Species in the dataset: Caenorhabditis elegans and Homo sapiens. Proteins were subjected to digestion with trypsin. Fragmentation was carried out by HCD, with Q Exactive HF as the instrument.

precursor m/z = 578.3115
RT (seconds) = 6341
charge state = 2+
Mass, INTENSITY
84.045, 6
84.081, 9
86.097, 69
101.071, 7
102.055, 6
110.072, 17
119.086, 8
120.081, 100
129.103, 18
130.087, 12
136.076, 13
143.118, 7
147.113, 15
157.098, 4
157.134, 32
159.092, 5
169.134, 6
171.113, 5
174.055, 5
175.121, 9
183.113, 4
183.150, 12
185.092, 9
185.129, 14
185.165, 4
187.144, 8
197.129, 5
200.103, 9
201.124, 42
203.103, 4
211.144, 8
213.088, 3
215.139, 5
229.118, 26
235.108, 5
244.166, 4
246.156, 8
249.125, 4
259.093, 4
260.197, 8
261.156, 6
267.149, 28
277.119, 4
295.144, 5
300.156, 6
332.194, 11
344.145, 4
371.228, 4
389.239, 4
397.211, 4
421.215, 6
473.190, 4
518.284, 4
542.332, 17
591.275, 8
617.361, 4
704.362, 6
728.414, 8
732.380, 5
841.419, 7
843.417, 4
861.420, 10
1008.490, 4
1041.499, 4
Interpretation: DLAQWPIANK, 99%
PTMs: none
Elemental formula: C53H82N14O15
Monoisotopic mass: 1154.6084 Da
Precursor error: +0.0 ppm
Protein's organism: Caenorhabditis elegans
Observed mass: 1154.608 Da
Peak labels: {"y1 +K": 147.11, "y2 +N": 261.16, "y3 +A": 332.19, "y5 +PI": 542.33, "y6 +W": 728.41, "b2 +DL": 229.12, "b3 +A": 300.16, "y1-H2O": 129.10, "y1-NH3": 130.09, "a2": 201.12, "imm Q-NH3": 84.05, "imm K-NH3": 84.08, "imm L/I": 86.10, "imm Q": 101.07, "imm W": 159.09}